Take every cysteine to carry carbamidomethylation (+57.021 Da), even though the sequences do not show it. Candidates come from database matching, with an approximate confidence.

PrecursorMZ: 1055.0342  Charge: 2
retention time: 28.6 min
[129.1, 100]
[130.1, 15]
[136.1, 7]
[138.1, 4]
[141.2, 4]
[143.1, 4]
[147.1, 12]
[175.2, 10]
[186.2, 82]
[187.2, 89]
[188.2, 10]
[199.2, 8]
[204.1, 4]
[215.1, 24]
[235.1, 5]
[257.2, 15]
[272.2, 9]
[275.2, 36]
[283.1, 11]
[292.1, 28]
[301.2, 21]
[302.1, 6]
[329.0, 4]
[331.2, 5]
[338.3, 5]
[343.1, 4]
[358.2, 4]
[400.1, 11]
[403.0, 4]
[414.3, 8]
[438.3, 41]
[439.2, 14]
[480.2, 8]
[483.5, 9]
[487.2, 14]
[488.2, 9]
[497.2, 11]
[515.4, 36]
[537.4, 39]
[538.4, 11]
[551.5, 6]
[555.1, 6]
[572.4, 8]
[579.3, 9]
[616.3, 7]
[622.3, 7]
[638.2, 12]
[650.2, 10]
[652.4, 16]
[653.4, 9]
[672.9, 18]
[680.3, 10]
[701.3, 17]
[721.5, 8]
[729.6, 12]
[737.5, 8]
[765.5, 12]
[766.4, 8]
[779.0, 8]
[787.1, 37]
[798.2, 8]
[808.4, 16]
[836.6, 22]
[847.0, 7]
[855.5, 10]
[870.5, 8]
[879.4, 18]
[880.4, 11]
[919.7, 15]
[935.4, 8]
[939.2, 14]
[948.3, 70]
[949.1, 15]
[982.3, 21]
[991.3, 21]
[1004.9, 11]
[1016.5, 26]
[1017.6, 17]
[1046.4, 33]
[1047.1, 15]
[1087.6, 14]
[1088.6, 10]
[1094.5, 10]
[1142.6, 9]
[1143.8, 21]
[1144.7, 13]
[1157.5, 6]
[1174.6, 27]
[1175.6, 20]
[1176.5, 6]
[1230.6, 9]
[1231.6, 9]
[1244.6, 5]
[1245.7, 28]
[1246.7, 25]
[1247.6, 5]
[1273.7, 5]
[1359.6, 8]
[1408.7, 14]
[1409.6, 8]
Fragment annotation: 129.1 = y1-H2O | 136.1 = Y immonium | 147.1 = y1 | 187.2 = a2 | 215.1 = b2 | 257.2 = y2-H2O | 272.2 = b3 | 275.2 = y2 | 400.1 = b4 | 438.3 = y3 | 439.2 = y3 isotope | 487.2 = a5 | 497.2 = b5-H2O | 515.4 = b5 | 537.4 = y4 | 538.4 = y4 isotope | 572.4 = b6 | 652.4 = y5 | 653.4 = y5 isotope | 672.9 = b13++ | 701.3 = b7 | 765.5 = y6 | 787.1 = b15++ | 798.2 = y14++ | 855.5 = y15++ | 879.4 = y7 | 880.4 = y7 isotope | 919.7 = y16++ | 935.4 = b9 | 948.3 = y17++ | 1016.5 = y8 | 1017.6 = y8 isotope | 1046.4 = parent-H2O++ | 1087.6 = y9 | 1088.6 = y9 isotope | 1157.5 = y10-NH3 | 1174.6 = y10 | 1175.6 = y10 isotope | 1230.6 = b12 | 1245.7 = y11 | 1246.7 = y11 isotope | 1408.7 = y12 | 1409.6 = y12 isotope
Proposed sequence: TIGKDGEYASAHNLDVYKK
Estimated probability: 99%
Mods: none
Formula: C93H145N25O31
Monoisotopic mass: 2108.0538 Da
Share of listed intensity explained: 61%
Backbone bonds with an ion: 17 of 18
Measured neutral mass: 2108.054 Da

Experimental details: The analysed material came from Mycolicibacterium smegmatis. Conditions of this sample: material: whole cells; medium: Middlebrook 7H9; time: mid-exponential phase (OD600 0.8); genotype: nagA deletion mutant. The digesting enzyme was trypsin. Acquisition instrument: Orbitrap Fusion. Fragment m/z values are accurate only to about 0.5.